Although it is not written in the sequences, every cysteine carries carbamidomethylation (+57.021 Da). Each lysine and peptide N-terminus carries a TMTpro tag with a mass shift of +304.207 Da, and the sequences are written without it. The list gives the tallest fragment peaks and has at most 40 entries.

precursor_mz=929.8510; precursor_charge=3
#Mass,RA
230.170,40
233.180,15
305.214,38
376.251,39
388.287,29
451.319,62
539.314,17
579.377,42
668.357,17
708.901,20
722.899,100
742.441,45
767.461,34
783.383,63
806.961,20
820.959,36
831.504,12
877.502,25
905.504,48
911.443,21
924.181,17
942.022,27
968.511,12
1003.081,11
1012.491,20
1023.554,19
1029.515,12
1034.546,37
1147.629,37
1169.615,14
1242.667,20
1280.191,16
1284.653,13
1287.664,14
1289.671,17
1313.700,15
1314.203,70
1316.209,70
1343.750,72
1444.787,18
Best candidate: AYEDQTKPVLEYYQK
Probability: 0.99
Molecular formula: C110[13C]21H202N22[15N]6O37
Theoretical neutral mass: 2786.5312 Da
Error: -0.0 ppm
Matched intensity: 65%
Bonds covered: 13 of 14
Protein: GTP:AMP phosphotransferase AK3, mitochondrial (AK3, Q9UIJ7)
Organism: Homo sapiens
Marked peaks:
mz,ion
722.90,b7^2
1343.75,y8
783.38,b4
451.32,y1
905.50,y4
742.44,y3
579.38,y2
376.25,b1
305.21,whole tag
1034.55,y5
1147.63,y6
820.96,b9^2
942.02,b11^2
877.50,b10^2
911.44,b5
1012.49,b6
1023.55,b12^2
1444.79,b7
668.36,b3
924.18,p-NH3^3
539.31,b2
1003.08,y11^2

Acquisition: Sample organism: Homo sapiens. Recorded for this sample: strain: GSC456; material: glioblastoma stem cells; health: glioblastoma; fraction: 04. Cleavage enzyme: trypsin. Measured on Orbitrap Fusion Lumos (HCD).